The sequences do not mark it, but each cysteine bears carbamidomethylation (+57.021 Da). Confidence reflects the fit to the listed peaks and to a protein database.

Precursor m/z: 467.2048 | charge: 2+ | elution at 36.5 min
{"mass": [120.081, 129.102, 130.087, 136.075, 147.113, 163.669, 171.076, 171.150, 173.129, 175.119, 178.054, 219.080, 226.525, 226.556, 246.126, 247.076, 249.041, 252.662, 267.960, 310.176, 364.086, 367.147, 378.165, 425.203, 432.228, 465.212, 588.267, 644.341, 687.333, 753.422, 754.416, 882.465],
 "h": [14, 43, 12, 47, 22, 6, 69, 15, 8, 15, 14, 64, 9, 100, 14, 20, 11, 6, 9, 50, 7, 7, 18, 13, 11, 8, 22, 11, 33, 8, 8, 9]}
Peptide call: DMVYDYK 0.99
Modified residues: none
Monoisotopic mass: 932.3950 Da
Backbone bonds with an ion: 5 of 6
Measured neutral mass: 932.395 Da
Peak labels: {"y1": 147.11, "y2": 310.18, "y3": 425.20, "y4": 588.27, "y5": 687.33, "b2": 247.08, "y1-H2O": 129.10, "y1-NH3": 130.09, "a2": 219.08, "internal-VYD": 378.17, "imm Y": 136.08}

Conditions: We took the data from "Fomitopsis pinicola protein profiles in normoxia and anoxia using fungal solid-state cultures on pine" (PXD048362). The biological material was derived from Fomitopsis pinicola. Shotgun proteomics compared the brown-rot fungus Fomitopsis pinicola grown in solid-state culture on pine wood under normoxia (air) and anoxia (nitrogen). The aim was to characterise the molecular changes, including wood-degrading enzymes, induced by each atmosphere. For digestion, trypsin was used. Spectra from Orbitrap Exploris 480.